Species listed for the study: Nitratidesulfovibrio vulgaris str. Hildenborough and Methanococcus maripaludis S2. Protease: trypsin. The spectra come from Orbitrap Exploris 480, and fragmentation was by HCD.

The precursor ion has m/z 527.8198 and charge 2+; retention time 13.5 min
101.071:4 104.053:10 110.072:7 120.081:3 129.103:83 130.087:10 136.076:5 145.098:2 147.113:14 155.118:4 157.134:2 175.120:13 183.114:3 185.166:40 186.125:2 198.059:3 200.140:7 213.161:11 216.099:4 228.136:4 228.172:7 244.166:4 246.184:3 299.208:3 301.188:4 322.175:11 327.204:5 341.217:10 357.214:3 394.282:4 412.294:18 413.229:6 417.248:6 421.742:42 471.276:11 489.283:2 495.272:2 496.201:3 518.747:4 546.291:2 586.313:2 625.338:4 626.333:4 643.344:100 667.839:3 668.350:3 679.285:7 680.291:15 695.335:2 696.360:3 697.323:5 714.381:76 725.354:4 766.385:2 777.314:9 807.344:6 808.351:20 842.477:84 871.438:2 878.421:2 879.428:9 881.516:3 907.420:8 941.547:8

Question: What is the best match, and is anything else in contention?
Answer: IVKAPELER
Chance of being right: 99%

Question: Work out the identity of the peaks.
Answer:
175.120 y1
185.166 a2
200.140 int KA
213.161 b2
228.172 int VK
299.208 int VKA
322.175 y5++
394.282 b4-H2O
412.294 b4
413.229 y7-NH3++
417.248 y3
421.742 y7++
471.276 y8++
546.291 y4
625.338 y5-H2O
643.344 y5
714.381 y6
842.477 y7
941.547 y8